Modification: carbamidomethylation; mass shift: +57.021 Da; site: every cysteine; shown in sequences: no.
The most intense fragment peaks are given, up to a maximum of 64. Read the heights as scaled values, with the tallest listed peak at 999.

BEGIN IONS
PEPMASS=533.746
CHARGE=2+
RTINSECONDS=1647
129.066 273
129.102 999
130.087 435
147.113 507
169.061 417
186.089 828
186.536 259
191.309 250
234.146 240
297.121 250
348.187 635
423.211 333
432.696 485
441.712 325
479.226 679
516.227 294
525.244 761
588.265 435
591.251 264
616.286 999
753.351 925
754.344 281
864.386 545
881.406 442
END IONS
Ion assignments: 129.10 [y1-H2O], 130.09 [y1-NH3], 147.11 [y1], 169.06 [b2-NH3], 186.09 [b2], 234.15 [y2], 297.12 [b3-NH3], 348.19 [y4], 432.70 [y8-NH3 2+], 479.23 [y5], 588.27 [b5], 616.29 [y6], 753.35 [y7], 864.39 [y8-NH3], 881.41 [y8]
Match: GQQHHMGGSK (prob. 99%)
Calculated mass: 1065.4774 Da | Explained intensity: 74% | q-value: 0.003 | Protein match: Fibrinogen gamma chain (Fgg, Q8VCM7) | Location: 422-431 | Precursor neutral mass: 1065.477 Da | Stretches of unproven order: G1-Q2

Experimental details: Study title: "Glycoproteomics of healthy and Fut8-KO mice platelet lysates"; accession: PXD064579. Source species: Mus musculus. Sample details: material: platelet lysate; extract: HILIC glycopeptide enrichment of tryptic peptides. Proteins were proteolysed with trypsin. Instrument: Orbitrap Exploris 480; fragmentation: HCD.